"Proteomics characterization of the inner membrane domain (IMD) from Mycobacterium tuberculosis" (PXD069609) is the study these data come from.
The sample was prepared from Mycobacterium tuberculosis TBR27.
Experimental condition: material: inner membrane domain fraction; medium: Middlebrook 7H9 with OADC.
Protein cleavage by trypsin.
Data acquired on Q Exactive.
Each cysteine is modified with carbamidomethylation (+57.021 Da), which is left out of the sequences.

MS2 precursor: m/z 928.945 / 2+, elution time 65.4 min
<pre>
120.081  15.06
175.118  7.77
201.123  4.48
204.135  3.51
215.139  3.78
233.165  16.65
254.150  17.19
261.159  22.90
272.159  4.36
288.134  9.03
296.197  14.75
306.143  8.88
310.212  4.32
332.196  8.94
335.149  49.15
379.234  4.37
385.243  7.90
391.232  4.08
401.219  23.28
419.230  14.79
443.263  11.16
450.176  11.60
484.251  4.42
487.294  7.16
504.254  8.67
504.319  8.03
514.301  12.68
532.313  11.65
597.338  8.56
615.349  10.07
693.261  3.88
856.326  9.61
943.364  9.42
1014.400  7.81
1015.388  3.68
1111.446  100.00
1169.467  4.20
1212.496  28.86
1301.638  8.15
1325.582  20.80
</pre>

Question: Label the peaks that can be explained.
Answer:
- y1 +R, 175.12
- y2 +C, 335.15
- y3 +D, 450.18
- y6 +GAD, 693.26
- y7 +Y, 856.33
- y8 +S, 943.36
- y9 +A, 1014.40
- y10 +P, 1111.45
- y11 +T, 1212.50
- y12 +L, 1325.58
- b2 +IF, 261.16
- b3 +A, 332.20
- b4 +S, 419.23
- b5 +L, 532.31
- b4-H2O, 401.22
- b5-H2O, 514.30
- a2, 233.17
- a4, 391.23
- a5, 504.32
- internal-SL, 201.12
- internal-LT, 215.14
- internal-ASL-H2O, 254.15
- internal-ASL, 272.16
- internal-FAS-H2O, 288.13
- internal-FAS, 306.14
- internal-ASLL, 385.24
- Imm-F, 120.08
- y9 13C, 1015.39

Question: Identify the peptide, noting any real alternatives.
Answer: {"IFASLLTPASYGADDCR": "99%"}

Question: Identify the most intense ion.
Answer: Ion y10 is the peak at m/z 1111.446: the last 10 residues (PASYGADDCR), charge 1+.